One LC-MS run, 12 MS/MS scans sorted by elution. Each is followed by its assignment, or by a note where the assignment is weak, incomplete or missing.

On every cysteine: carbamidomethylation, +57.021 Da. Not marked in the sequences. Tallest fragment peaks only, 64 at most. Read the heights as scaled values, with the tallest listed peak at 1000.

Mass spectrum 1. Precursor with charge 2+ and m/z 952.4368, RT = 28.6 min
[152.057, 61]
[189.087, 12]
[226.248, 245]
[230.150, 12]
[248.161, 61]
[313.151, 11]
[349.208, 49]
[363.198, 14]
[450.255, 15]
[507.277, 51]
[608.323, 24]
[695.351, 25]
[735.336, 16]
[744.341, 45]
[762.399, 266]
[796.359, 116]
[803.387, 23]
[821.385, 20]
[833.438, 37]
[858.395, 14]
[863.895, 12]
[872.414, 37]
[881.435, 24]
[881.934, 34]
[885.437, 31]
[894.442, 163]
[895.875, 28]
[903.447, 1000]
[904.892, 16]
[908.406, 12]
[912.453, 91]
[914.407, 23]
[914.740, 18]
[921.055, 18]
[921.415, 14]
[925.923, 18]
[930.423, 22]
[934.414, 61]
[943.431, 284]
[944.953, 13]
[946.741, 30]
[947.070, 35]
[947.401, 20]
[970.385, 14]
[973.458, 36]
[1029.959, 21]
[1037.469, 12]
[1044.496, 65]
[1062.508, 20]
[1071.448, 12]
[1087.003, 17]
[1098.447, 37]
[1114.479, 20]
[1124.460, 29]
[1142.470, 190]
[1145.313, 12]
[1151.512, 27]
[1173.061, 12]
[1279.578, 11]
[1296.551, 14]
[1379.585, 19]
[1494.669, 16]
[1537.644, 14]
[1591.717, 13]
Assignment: STLDTERS(+79.97)TAPGTGTTTK
Confidence: 0.95
PTMs: phosphorylation on S8 | Formula: C73H127N22O35P | Calculated monoisotopic mass: 1902.8572 Da | Bonds covered: 11 of 17 | Measured neutral mass: 1902.859 Da | Order not fixed by the main ion series: S1-T2, L3-D4, T5-R7, P11-G12, T17-K18
Fragment ions: 189.087 b2; 230.150 y2-18; 248.161 y2; 313.151 int. PGTG; 349.208 y3; 450.255 y4; 507.277 y5; 608.323 y6; 695.351 y14-98^2; 735.336 y14-18^2; 744.341 y14^2; 762.399 y8; 803.387 b7; 833.438 y9; 858.395 y16^2; 872.414 b8-98; 903.447 parent-98^2; 943.431 parent-18^2; 970.385 b8; 973.458 b9-98; 1044.496 b10-98; 1114.479 a10; 1124.460 b10-18; 1142.470 b10; 1296.551 b12; 1379.585 b13-18; 1537.644 b15-18

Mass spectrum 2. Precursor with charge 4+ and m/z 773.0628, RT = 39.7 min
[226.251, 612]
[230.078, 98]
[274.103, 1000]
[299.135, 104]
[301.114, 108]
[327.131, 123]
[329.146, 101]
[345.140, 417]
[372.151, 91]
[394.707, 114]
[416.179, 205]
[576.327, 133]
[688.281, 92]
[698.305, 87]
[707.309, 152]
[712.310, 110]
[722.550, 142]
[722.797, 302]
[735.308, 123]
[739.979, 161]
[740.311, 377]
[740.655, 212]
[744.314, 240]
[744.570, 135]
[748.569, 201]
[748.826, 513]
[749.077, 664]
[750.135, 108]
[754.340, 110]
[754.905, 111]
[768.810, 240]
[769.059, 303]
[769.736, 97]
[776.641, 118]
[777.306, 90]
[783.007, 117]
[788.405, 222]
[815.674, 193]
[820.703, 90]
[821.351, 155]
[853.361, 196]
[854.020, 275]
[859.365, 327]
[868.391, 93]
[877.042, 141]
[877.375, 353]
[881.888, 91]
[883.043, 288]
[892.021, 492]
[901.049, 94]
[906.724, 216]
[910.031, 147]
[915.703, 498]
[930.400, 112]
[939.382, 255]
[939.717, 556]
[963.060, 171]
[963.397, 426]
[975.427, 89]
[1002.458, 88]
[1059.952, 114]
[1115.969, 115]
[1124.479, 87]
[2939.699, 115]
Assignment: SDAAANDVETS(+79.97)GEHNRPDTSS(+79.97)PDWSKR
Confidence: 0.40
Other possibilities: SDAAANDVET(+79.97)SGEHNRPDTSS(+79.97)PDWSKR, 0.20; SDAAANDVETS(+79.97)GEHNRPDTS(+79.97)SPDWSKR, 0.10; SDAAANDVET(+79.97)SGEHNRPDTS(+79.97)SPDWSKR, 0.05
Positional isomers that this scan does not fully resolve.
Measured neutral mass: 3088.222 Da
Fragment ions for the first candidate: 274.103 b3; 301.114 int. AND; 327.131 b4-18; 329.146 int. NDV; 345.140 b4; 372.151 int. AAND; 394.707 y6^2; 416.179 b5; 576.327 y4; 722.550 y25^4; 722.797 y25^4 iso1; 744.314 b8; 748.569 parent-98^4; 748.826 parent-98^4 iso1; 749.077 parent-98^4 iso2; 768.810 parent-17^4; 769.059 parent-17^4 iso1; 788.405 y6; 815.674 y20^3; 881.888 y14^2; 892.021 y22^3; 915.703 y23^3; 939.382 y24^3; 939.717 y24^3 iso1; 963.060 y25^3; 963.397 y25^3 iso1; 1059.952 y18-98^2; 1124.479 y19-98^2

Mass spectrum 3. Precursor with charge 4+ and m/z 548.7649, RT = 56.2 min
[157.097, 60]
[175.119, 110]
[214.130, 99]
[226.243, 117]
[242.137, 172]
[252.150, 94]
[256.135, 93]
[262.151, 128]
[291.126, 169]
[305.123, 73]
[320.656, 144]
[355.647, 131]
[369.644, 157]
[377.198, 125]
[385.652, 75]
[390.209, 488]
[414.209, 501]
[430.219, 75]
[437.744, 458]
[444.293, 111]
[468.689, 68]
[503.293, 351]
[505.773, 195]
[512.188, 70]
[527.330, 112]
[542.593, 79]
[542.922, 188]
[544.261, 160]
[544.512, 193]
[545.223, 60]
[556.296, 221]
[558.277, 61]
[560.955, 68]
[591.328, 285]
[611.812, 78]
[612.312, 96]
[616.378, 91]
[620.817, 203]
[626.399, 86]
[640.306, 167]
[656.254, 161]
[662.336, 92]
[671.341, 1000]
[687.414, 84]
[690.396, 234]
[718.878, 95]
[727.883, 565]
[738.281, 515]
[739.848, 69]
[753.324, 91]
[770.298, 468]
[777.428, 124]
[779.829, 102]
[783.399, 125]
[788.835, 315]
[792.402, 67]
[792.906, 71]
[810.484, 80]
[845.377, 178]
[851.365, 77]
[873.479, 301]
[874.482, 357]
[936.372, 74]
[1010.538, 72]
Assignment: TRSS(+79.97)PELTETHGEALLQSR
Confidence: 0.70
Other possibilities: TRS(+79.97)SPELTETHGEALLQSR, 0.25
Positional isomers that this scan does not fully resolve.
Measured neutral mass: 2191.030 Da
Fragment ions for the first candidate: 175.119 y1; 252.150 y4^2; 256.135 b5-98^2; 262.151 y2; 305.123 b5^2; 320.656 b6-98^2; 369.644 b6^2; 377.198 b7-98^2; 390.209 y3; 414.209 y11^3; 503.293 y4; 505.773 y9^2; 512.188 b4; 544.261 parent-18^4; 544.512 parent-17^4; 556.296 y10^2; 560.955 y15^3; 611.812 y11-18^2; 612.312 y11-18^2 iso1; 616.378 y5; 620.817 y11^2; 640.306 b6-98; 662.336 y12-18^2; 671.341 y12^2; 687.414 y6; 718.878 y13-18^2; 727.883 y13^2; 738.281 b6; 739.848 b14-98^2; 753.324 b13^2; 779.829 b14-18^2; 783.399 y14-18^2; 788.835 b14^2; 792.402 y14^2; 792.906 y14^2 iso1; 845.377 b15^2; 851.365 b7; 873.479 y8; 1010.538 y9

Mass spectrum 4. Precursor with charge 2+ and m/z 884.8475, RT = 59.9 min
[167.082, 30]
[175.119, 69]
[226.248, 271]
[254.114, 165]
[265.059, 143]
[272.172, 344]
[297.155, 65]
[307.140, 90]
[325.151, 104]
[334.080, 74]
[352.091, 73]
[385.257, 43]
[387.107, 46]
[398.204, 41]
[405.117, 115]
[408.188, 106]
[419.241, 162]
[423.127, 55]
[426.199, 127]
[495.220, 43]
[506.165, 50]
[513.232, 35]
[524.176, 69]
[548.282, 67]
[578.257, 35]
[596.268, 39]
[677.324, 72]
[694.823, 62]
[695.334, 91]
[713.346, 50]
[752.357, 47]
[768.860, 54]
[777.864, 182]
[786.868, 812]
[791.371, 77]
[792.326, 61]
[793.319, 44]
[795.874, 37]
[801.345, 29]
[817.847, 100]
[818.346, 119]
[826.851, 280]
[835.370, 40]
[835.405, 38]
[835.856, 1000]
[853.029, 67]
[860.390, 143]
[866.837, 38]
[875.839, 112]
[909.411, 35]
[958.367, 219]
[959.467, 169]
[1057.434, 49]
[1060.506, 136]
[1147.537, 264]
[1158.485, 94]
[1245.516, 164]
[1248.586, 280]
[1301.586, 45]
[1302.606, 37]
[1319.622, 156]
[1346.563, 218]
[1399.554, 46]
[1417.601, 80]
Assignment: S(+79.97)PSATSTVS(+79.97)NEEFPR
Confidence: 0.99
PTMs: phosphorylation on S1 and phosphorylation on S9 | Formula: C67H107N19O33P2 | Calculated monoisotopic mass: 1767.6754 Da | Bonds covered: 14 of 14 | Measured neutral mass: 1767.680 Da | Order not fixed by the main ion series: none
Fragment ions: 167.082 b2-98; 175.119 y1; 254.114 b3-98; 265.059 b2; 272.172 y2; 325.151 b4-98; 334.080 b3-18; 352.091 b3; 405.117 b4-18; 419.241 y3; 423.127 b4; 426.199 b5-98; 506.165 b5-18; 513.232 b6-98; 524.176 b5; 548.282 y4; 677.324 y5; 713.346 b8-98; 752.357 y14-98^2; 791.371 y6; 793.319 b8-18; 801.345 y14^2; 835.856 parent-98^2; 860.390 y7-98; 875.839 parent-18^2; 958.367 y7; 959.467 y8-98; 1057.434 y8; 1060.506 y9-98; 1147.537 y10-98; 1158.485 y9; 1245.516 y10; 1248.586 y11-98; 1319.622 y12-98; 1346.563 y11; 1399.554 b13-98; 1417.601 y12

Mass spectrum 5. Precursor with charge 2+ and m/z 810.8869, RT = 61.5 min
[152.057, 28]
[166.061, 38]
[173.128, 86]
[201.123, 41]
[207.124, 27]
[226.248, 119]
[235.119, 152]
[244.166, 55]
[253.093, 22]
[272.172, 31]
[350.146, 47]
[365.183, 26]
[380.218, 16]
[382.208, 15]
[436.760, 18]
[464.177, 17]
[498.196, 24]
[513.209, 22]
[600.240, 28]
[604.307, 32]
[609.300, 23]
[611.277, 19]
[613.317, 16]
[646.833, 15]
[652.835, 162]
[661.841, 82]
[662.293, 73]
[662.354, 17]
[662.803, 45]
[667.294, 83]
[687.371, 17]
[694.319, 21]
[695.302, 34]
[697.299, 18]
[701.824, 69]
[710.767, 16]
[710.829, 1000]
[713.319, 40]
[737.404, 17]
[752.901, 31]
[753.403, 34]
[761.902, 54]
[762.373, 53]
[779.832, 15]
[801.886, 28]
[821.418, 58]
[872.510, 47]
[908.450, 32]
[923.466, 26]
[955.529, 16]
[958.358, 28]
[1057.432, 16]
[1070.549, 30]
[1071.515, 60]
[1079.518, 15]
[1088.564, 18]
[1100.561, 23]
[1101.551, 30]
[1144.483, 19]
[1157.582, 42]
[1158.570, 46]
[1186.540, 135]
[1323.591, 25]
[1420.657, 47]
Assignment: TVPHDYSPLISS(+79.97)PK
Confidence: 0.80
Other possibilities: TVPHDYSPLIS(+79.97)SPK, 0.20
Positional isomers that this scan does not fully resolve.
Measured neutral mass: 1619.759 Da
Fragment ions for the first candidate: 173.128 a2; 201.123 b2; 207.124 int. PH-28; 235.119 int. PH; 244.166 y2; 253.093 int. HD; 350.146 int. PHD; 498.196 y4; 513.209 int. PHDY; 600.240 int. PHDYS; 611.277 y5; 613.317 y11-98^2; 661.841 y12-98^2; 701.824 y12-18^2; 710.829 y12^2; 713.319 b6; 761.902 parent-98^2; 801.886 parent-18^2; 821.418 y7; 908.450 y8; 1071.515 y9; 1088.564 y10-98; 1186.540 y10; 1323.591 y11; 1420.657 y12

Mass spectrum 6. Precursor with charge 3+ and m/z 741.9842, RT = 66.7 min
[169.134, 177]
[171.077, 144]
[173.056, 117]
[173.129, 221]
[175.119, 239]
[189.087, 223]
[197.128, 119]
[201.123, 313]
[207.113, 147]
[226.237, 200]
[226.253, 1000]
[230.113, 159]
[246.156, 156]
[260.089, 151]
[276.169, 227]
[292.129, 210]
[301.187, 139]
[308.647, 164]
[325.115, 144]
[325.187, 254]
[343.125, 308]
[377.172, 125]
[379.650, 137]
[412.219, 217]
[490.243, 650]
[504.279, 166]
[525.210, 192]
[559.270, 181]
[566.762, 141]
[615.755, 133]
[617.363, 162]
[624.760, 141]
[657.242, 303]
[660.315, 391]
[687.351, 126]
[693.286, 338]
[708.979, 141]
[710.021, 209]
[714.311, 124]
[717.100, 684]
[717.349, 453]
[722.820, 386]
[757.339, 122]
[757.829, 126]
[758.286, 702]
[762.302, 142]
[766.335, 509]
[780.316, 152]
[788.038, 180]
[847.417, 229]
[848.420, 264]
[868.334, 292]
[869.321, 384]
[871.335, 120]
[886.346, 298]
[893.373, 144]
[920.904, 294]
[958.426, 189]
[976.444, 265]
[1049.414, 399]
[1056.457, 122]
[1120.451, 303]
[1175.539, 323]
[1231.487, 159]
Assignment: GDSTQGFSPVQAYQTS(+79.97)PM(+15.99)AR
Confidence: 0.99
PTMs: phosphorylation on S16 and oxidation on M18 | Formula: C90H139N26O36PS | Calculated monoisotopic mass: 2222.9304 Da | Bonds covered: 13 of 19 | Measured neutral mass: 2222.931 Da | Order not fixed by the main ion series: G1-D2, T4-F7, P9-V10, P17-M18
Fragment ions: 169.134 int. PV-28; 171.077 int. ST-18; 173.056 b2; 175.119 y1; 189.087 int. ST; 197.128 int. PV; 230.113 int. TQ; 246.156 y2; 260.089 b3; 292.129 int. YQ; 325.187 int. PVQ; 343.125 b4-18; 379.650 y6^2; 412.219 int. SPVQ; 490.243 y4; 525.210 y8^2; 559.270 y5-98; 615.755 y10-18^2; 624.760 y10^2; 657.242 y5; 660.315 y6-98; 687.351 int. PVQAYQ; 693.286 b7; 714.311 y12-17^2; 717.349 y13-98^2; 722.820 y12^2; 757.829 y13-17^2; 758.286 y6; 762.302 b8-18; 766.335 y13^2; 780.316 b8; 868.334 y7-18; 869.321 y7-17; 886.346 y7; 958.426 b10-18; 976.444 b10; 1049.414 y8; 1056.457 y9-64; 1120.451 y9; 1175.539 b12; 1231.487 y10-17

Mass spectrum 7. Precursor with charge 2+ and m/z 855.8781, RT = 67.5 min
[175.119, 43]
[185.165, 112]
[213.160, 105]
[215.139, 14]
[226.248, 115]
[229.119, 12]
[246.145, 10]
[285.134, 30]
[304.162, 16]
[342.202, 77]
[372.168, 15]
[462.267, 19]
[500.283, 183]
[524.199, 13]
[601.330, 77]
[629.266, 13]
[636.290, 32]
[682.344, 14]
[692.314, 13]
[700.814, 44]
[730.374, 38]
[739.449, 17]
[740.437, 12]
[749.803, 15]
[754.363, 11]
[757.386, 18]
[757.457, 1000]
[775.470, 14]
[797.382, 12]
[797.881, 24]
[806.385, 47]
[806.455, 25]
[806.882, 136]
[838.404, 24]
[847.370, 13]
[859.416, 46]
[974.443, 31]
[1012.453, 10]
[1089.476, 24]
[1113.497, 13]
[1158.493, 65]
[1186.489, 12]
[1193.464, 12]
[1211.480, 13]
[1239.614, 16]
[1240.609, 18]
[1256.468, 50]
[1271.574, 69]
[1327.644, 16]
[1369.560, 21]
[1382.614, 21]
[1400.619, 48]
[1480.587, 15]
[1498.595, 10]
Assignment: LVELS(+79.97)DDEETPVER
Confidence: 0.99
PTMs: phosphorylation on S5 | Formula: C68H112N17O32P | Calculated monoisotopic mass: 1709.7397 Da | Bonds covered: 11 of 13 | Measured neutral mass: 1709.742 Da | Order not fixed by the main ion series: L1-V2, P11-V12
Fragment ions: 175.119 y1; 185.165 a2; 213.160 b2; 229.119 int. VE; 304.162 y2; 342.202 b3; 500.283 y4; 601.330 y5; 636.290 y11-98^2; 700.814 y12-98^2; 730.374 y6; 749.803 y12^2; 754.363 b7-98; 806.882 parent-98^2; 847.370 parent-17^2; 859.416 y7; 974.443 y8; 1012.453 b9-98; 1089.476 y9; 1113.497 b10-98; 1158.493 y10-98; 1193.464 b10-18; 1211.480 b10; 1256.468 y10; 1271.574 y11-98; 1369.560 y11; 1400.619 y12-98; 1480.587 y12-18; 1498.595 y12

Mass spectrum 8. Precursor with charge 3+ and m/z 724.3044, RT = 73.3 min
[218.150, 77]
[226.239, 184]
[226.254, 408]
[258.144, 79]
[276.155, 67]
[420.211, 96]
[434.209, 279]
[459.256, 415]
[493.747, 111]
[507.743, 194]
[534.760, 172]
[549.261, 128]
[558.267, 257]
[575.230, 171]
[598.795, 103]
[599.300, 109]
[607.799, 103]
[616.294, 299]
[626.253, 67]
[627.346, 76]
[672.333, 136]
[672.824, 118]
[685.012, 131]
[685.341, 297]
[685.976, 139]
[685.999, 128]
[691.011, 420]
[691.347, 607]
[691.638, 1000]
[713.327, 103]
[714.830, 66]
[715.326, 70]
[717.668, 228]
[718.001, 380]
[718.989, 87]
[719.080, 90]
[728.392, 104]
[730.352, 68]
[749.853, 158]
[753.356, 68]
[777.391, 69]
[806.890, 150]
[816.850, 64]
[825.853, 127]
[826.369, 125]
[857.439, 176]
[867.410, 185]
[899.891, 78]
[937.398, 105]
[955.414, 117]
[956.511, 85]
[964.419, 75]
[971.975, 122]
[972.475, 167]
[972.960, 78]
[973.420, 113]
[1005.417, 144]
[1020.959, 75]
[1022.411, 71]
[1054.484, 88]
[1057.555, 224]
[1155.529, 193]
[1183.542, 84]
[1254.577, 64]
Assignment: KTDDDPFADVS(+79.97)FHPNEEK
Confidence: 0.90
PTMs: phosphorylation on S11 | Formula: C91H132N23O37P | Calculated monoisotopic mass: 2169.8892 Da | Bonds covered: 5 of 17 | Measured neutral mass: 2169.891 Da | Order not fixed by the main ion series: K1-D5, P6-D9, V10-F12, P14-E16, E17-K18
Fragment ions: 258.144 y2-18; 276.155 y2; 534.760 y9-98^2; 575.230 b5; 616.294 y5; 691.638 parent-98^3; 749.853 y13-98^2; 753.356 y6; 1005.417 b9; 1183.542 y10-98; 1254.577 y11-98

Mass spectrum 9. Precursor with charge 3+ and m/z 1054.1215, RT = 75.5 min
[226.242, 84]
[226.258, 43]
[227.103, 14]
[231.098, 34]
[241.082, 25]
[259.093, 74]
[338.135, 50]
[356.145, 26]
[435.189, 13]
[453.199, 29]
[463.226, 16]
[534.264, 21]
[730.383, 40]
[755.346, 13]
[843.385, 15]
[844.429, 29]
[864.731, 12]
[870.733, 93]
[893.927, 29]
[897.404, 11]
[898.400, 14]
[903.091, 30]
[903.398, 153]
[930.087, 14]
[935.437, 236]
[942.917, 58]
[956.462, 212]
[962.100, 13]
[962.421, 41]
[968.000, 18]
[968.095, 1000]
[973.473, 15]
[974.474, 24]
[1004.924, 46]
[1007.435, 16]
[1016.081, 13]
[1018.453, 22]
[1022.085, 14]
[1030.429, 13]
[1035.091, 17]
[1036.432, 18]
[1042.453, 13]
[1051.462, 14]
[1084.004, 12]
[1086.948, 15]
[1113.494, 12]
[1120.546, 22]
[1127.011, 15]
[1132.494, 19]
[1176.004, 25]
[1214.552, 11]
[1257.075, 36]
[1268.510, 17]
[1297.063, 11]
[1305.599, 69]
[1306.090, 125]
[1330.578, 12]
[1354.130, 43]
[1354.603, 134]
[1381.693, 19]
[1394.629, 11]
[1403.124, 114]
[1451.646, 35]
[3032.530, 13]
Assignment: EEPPPPYSYSEPQSRES(+79.97)FENPVAGSGSR
Confidence: 0.50
Other possibilities: EEPPPPYSYSEPQS(+79.97)RESFENPVAGSGSR, 0.45
Positional isomers that this scan does not fully resolve.
Measured neutral mass: 3159.343 Da
Fragment ions for the first candidate: 231.098 a2; 241.082 b2-18; 259.093 b2; 338.135 b3-18; 356.145 b3; 435.189 b4-18; 453.199 b4; 463.226 y5; 534.264 y6; 730.383 y8; 844.429 y9; 893.927 y17-98^2; 897.404 b8; 942.917 y17^2; 956.462 y10-17; 968.095 y26^3; 973.473 y10; 1007.435 y18^2; 1042.453 b9-18; 1120.546 y11; 1127.011 y21-98^2; 1132.494 y20^2; 1176.004 y21^2; 1257.075 y23-98^2; 1297.063 y23-18^2; 1305.599 y24-98^2; 1306.090 y24-98^2 iso1; 1354.130 y25-98^2; 1354.603 y24^2; 1403.124 y25^2; 1451.646 y26^2

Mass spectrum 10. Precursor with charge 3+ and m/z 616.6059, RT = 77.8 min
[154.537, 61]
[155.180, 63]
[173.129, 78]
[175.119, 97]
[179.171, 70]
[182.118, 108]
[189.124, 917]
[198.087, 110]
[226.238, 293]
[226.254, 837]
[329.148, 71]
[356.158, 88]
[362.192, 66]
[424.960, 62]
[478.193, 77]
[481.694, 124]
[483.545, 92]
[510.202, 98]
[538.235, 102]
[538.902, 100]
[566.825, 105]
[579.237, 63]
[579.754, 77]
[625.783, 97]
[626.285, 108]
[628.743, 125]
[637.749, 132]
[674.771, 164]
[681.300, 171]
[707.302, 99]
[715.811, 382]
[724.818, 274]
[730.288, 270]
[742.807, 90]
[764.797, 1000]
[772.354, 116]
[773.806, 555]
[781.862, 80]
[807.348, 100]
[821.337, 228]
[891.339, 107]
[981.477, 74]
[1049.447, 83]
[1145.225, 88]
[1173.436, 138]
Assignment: DGS(+79.97)M(+15.99)HLHDALTGQSIAV
Confidence: 0.90
PTMs: phosphorylation on S3 and oxidation on M4 | Formula: C73H119N22O30PS | Calculated monoisotopic mass: 1846.7921 Da | Bonds covered: 5 of 16 | Measured neutral mass: 1846.796 Da | Order not fixed by the main ion series: D1-L10, G12-Q13, A16-V17
Fragment ions: 189.124 y2; 481.694 b9-98^2; 538.235 b10-98^2; 628.743 b11-18^2; 637.749 b11^2; 681.300 b13-98^2; 724.818 b14-98^2; 730.288 b13^2; 764.797 b14-18^2; 773.806 b14^2; 821.337 b15-18^2; 891.339 b8-98; 1173.436 b10

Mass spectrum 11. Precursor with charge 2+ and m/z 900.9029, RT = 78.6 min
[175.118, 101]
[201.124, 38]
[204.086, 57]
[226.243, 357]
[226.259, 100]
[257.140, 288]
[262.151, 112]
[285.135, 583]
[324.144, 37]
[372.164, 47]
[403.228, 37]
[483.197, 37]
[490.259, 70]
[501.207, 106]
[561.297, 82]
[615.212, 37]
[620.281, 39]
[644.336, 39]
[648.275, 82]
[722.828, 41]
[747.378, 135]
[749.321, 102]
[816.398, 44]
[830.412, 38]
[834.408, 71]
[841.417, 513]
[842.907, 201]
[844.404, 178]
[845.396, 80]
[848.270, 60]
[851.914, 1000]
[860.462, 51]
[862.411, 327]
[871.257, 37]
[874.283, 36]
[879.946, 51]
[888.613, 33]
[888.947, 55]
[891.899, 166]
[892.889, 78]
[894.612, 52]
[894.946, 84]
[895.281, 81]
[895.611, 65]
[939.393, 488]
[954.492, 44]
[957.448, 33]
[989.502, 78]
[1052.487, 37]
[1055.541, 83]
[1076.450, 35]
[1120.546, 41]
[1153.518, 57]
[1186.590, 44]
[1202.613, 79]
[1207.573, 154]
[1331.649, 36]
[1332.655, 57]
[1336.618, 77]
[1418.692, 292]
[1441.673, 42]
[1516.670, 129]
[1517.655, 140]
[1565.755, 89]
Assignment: HFSEFTIPVQGES(+79.97)SR
Confidence: 0.95
PTMs: phosphorylation on S13 | Formula: C76H114N21O28P | Calculated monoisotopic mass: 1799.7880 Da | Bonds covered: 9 of 14 | Measured neutral mass: 1799.791 Da | Order not fixed by the main ion series: H1-F2, P8-Q10, G11-S13
Fragment ions: 175.118 y1; 257.140 a2; 262.151 y2; 285.135 b2; 372.164 b3; 483.197 b4-18; 501.207 b4; 615.212 y5; 620.281 a5; 648.275 b5; 749.321 b6; 834.408 a7; 841.417 y8-98; 844.404 b7-18; 851.914 parent-98^2; 862.411 b7; 891.899 parent-18^2; 939.393 y8; 954.492 y9-98; 1052.487 y9; 1055.541 y10-98; 1153.518 y10; 1186.590 b10; 1202.613 y11-98; 1331.649 y12-98; 1332.655 y12-98 iso1; 1418.692 y13-98; 1441.673 b13-98; 1516.670 y13; 1565.755 y14-98

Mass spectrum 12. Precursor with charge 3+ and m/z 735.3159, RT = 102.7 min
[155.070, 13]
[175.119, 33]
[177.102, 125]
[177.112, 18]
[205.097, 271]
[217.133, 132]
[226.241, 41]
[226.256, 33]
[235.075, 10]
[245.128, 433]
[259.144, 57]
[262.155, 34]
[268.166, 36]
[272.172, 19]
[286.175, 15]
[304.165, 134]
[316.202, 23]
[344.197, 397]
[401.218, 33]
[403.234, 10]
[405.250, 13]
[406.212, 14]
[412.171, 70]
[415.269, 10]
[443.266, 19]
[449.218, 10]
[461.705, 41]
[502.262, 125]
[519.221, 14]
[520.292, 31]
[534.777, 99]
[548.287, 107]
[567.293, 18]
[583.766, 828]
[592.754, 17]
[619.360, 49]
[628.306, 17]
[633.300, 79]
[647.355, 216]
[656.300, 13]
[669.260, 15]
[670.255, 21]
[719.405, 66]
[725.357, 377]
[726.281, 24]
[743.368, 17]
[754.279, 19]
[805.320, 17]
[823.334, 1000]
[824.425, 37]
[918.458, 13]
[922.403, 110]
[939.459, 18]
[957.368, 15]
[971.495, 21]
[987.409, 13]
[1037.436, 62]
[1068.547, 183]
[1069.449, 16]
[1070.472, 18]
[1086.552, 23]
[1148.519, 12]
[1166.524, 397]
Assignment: SM(+15.99)PPSNLEDLFSAEGSSS(+79.97)PR
Confidence: 0.45
Other possibilities: SM(+15.99)PPSNLEDLFSAEGSS(+79.97)SPR, 0.25; SM(+15.99)PPSNLEDLFSAEGS(+79.97)SSPR, 0.20
Positional isomers that this scan does not fully resolve.
Measured neutral mass: 2202.926 Da
Fragment ions for the first candidate: 175.119 y1; 235.075 b2; 272.172 y2; 670.255 y6; 957.368 y9; 987.409 b9

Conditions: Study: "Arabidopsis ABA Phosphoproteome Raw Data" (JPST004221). Sample source (organism): Arabidopsis thaliana. Recorded for this sample: strain: Col-0; genotype: wild type; material: root; treatment: abscisic acid (ABA); dose: 50 µM; time: 0 min; extract: phosphopeptide enrichment (HAMMOC). The digest was prepared with trypsin. Spectra were recorded on Q Exactive using HCD fragmentation.